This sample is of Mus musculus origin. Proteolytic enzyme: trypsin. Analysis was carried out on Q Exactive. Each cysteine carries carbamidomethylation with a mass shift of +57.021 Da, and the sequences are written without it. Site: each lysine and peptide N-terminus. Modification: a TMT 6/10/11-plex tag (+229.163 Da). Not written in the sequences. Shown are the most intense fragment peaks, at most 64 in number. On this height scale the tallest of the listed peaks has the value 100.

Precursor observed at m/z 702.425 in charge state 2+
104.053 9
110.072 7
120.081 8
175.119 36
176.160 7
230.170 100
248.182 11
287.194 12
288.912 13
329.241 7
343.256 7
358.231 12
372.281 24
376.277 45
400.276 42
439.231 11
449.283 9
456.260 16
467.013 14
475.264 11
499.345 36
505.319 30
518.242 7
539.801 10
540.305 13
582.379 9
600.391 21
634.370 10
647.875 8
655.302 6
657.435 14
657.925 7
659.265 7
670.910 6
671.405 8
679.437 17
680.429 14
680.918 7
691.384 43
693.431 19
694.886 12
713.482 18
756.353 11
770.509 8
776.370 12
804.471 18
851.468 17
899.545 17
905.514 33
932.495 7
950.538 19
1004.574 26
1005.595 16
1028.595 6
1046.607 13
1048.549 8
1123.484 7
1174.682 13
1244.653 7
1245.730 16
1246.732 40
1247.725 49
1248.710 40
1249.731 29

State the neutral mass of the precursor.
Using (m/z − 1.00728) × 2, the mass is 1402.835 Da.

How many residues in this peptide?
Length: 9 residues.

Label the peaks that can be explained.
mz,ion
376.277,y1 +K
505.319,y2 +E
634.370,y3 +E
691.384,y4 +G
804.471,y5 +I
905.514,y6 +T
1004.574,y7 +V
287.194,b1 +G
400.276,b2 +I
499.345,b3 +V
600.391,b4 +T
713.482,b5 +I
770.509,b6 +G
899.545,b7 +E
1028.595,b8 +E
582.379,b4-H2O
372.281,a2
693.431,precursor-H2O 2+
230.170,tag ion

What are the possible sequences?
  GIVTIGEEK | 0.99

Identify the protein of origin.
Neuronal membrane glycoprotein M6-a (Gpm6a, P35802), residues 181 to 189.

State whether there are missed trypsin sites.
No, none.